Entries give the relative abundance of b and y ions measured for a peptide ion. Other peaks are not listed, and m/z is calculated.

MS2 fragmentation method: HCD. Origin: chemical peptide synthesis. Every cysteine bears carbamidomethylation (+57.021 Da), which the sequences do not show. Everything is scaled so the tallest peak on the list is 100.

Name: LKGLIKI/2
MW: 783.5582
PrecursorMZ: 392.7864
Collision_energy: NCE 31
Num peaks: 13
132.102 34 y1
242.186 61 b2
260.197 99 y2
299.208 16 b3
327.239 3 b6^2+
336.244 41 y6^2+
373.281 22 y3
412.292 52 b4
486.365 6 y4
525.376 24 b5
543.386 100 y5
653.471 7 b6
671.481 67 y6

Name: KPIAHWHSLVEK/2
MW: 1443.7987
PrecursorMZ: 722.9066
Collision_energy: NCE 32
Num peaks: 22
147.113 65 y1
226.155 29 b2
276.155 63 y2
339.239 32 b3
375.224 45 y3
410.276 23 b4
479.256 58 b8^2+
518.272 23 y8^2+
535.798 58 b9^2+
547.335 28 b5
575.340 48 y5
585.333 37 b10^2+
649.854 52 b11^2+
658.859 100 y11^2+
712.399 25 y6
733.414 28 b6
898.478 54 y7
1035.537 37 y8
1106.574 35 y9
1169.658 37 b10
1219.658 29 y10
1316.711 37 y11

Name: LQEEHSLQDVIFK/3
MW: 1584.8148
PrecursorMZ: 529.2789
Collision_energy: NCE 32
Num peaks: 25
147.113 37 y1
242.150 40 b2
294.181 100 y2
319.151 6 b5^2+
362.667 5 b6^2+
371.193 2 b3
407.265 27 y3
506.334 27 y4
540.751 15 b9^2+
543.801 42 y9^2+
608.322 11 y10^2+
621.361 23 y5
637.294 5 b5
672.843 60 y11^2+
720.362 6 b12^2+
724.326 13 b6
736.873 37 y12^2+
749.419 29 y6
837.410 5 b7
862.503 18 y7
949.535 37 y8
1080.496 8 b9
1086.594 8 y9
1179.564 10 b10
1215.637 3 y10

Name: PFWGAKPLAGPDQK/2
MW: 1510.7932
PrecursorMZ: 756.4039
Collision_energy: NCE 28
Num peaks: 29
147.113 8 y1
245.128 49 b2
275.171 38 y2
390.198 3 y3
431.208 23 b3
487.251 11 y4
488.229 23 b4
541.304 4 y11^2+
544.273 27 y5
559.266 28 b5
615.310 14 y6
619.322 4 b12^2+
634.343 100 y12^2+
683.351 9 b13^2+
687.361 38 b6
707.878 35 y13^2+
728.394 4 y7
784.414 2 b7
825.446 99 y8
897.498 10 b8
953.541 26 y9
968.535 22 b9
1024.579 13 y10
1025.557 13 b10
1081.600 48 y11
1237.636 39 b12
1267.679 33 y12
1365.695 5 b13
1414.748 3 y13

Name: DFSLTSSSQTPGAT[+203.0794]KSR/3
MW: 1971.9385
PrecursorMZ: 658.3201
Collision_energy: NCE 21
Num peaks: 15
263.103 29 b2
350.135 18 b3
460.246 4 y7^2+
463.219 6 b4
510.770 2 y8^2+
564.266 8 b5
574.799 2 y9^2+
618.315 9 y10^2+
651.298 2 b6
661.831 17 y11^2+
705.347 46 y12^2+
755.871 100 y13^2+
812.413 32 y14^2+
855.929 100 y15^2+
919.484 1 y7